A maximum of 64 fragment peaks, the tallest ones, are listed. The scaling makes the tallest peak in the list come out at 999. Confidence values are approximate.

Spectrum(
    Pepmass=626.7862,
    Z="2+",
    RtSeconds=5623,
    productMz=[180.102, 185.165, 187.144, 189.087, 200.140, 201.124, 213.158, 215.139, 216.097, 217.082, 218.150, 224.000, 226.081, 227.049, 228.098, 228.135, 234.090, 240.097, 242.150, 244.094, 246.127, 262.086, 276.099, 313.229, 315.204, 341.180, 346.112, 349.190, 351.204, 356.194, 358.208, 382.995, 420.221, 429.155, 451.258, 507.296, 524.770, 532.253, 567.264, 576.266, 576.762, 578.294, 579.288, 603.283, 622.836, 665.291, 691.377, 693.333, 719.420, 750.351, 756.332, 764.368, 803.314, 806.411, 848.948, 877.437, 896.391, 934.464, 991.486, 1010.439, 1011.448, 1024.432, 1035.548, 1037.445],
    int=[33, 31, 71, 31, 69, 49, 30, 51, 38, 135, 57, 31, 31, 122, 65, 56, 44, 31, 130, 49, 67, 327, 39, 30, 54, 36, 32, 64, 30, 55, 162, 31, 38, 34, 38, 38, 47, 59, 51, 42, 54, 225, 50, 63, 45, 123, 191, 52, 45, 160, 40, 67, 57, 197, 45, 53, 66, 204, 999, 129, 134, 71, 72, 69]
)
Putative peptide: TC(cam)GGADIGTAMAK [99%]
PTMs: carbamidomethylation on C2
Molecular formula: C49H85N15O19S2
Theoretical neutral mass: 1251.5588 Da
Mass error: -0.7 ppm
Protein match: Alpha-aminoadipic semialdehyde dehydrogenase (ALDH7A1, P49419)
Residues: 251-263
Measured neutral mass: 1251.558 Da
Stretches of unproven order: G8-T9, A12-K13
Peak assignments:
991.486	y11
262.086	b2
578.294	y6
934.464	y10
806.411	y8
691.377	y7
200.140	y2-H2O
349.190	y3
218.150	y2
576.762	y12^2 iso1
877.437	y9
567.264	y12-H2O^2
244.094	int GAD
201.124	y2-NH3
234.090	a2
576.266	y12^2
420.221	y4
429.155	b5-H2O

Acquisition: The sample was prepared from Homo sapiens. Sample conditions: material: cell lysate tryptic digest; method: 1D RP UHPLC-MS/MS, 480 min gradient. Fragmentation was carried out by HCD.